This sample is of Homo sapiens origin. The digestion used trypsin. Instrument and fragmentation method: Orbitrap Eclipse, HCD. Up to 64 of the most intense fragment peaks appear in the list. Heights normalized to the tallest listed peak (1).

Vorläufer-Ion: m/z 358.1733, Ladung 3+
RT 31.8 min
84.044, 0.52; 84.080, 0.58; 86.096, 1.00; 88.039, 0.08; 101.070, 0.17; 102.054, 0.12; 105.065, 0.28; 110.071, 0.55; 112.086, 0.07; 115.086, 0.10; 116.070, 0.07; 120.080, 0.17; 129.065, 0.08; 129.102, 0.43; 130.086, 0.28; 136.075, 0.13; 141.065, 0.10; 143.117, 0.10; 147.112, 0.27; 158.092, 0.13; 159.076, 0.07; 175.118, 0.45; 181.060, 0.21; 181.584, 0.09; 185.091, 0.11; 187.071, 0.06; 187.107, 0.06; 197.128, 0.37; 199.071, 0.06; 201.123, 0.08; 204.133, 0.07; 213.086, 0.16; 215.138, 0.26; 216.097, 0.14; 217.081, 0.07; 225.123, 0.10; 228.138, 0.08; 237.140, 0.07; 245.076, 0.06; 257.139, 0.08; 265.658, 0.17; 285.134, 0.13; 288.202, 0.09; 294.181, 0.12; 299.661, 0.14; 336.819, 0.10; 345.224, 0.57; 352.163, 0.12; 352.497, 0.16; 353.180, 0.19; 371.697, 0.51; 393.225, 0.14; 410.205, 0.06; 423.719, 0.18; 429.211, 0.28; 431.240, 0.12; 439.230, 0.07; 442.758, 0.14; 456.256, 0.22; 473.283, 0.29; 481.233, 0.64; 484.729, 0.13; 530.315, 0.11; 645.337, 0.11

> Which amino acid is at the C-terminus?
It is lysine (K).

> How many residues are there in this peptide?
Number of residues: 9.

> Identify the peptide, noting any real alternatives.
SQDPDVHFK, probability 0.99

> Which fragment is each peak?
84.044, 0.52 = imm(Q-NH3); 84.080, 0.58 = imm(K-NH3); 86.096, 1.00 = ?; 88.039, 0.08 = imm(D); 101.070, 0.17 = imm(Q); 102.054, 0.12 = ?; 105.065, 0.28 = ?; 110.071, 0.55 = imm(H); 112.086, 0.07 = ?; 115.086, 0.10 = ?; 116.070, 0.07 = ?; 120.080, 0.17 = imm(F); 129.065, 0.08 = ?; 129.102, 0.43 = y1-H2O; 130.086, 0.28 = y1-NH3; 136.075, 0.13 = ?; 141.065, 0.10 = ?; 143.117, 0.10 = ?; 147.112, 0.27 = y1; 158.092, 0.13 = ?; 159.076, 0.07 = ?; 175.118, 0.45 = ?; 181.060, 0.21 = ?; 181.584, 0.09 = ?; 185.091, 0.11 = ?; 187.071, 0.06 = ?; 187.107, 0.06 = ?; 197.128, 0.37 = ?; 199.071, 0.06 = b2-NH3; 201.123, 0.08 = ?; 204.133, 0.07 = ?; 213.086, 0.16 = ?; 215.138, 0.26 = ?; 216.097, 0.14 = b2; 217.081, 0.07 = ?; 225.123, 0.10 = ?; 228.138, 0.08 = ?; 237.140, 0.07 = ?; 245.076, 0.06 = ?; 257.139, 0.08 = ?; 265.658, 0.17 = y4++; 285.134, 0.13 = ?; 288.202, 0.09 = ?; 294.181, 0.12 = y2; 299.661, 0.14 = ?; 336.819, 0.10 = ?; 345.224, 0.57 = ?; 352.163, 0.12 = int(DVH); 352.497, 0.16 = precursor-NH3+++; 353.180, 0.19 = ?; 371.697, 0.51 = y6++; 393.225, 0.14 = ?; 410.205, 0.06 = ?; 423.719, 0.18 = ?; 429.211, 0.28 = y7++; 431.240, 0.12 = y3; 439.230, 0.07 = ?; 442.758, 0.14 = ?; 456.256, 0.22 = ?; 473.283, 0.29 = ?; 481.233, 0.64 = ?; 484.729, 0.13 = y8-NH3++; 530.315, 0.11 = ?; 645.337, 0.11 = y5

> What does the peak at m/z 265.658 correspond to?
At m/z 265.658: y4++, corresponding to the last 4 residues (VHFK), charge 2+.

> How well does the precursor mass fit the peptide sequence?
Theoretical m/z = 358.1735, thus error = -0.4 ppm.

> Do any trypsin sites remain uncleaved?
Missed sites: 0.

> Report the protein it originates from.
Clathrin heavy chain 1 (CLTC, Q00610), residues 722 to 730.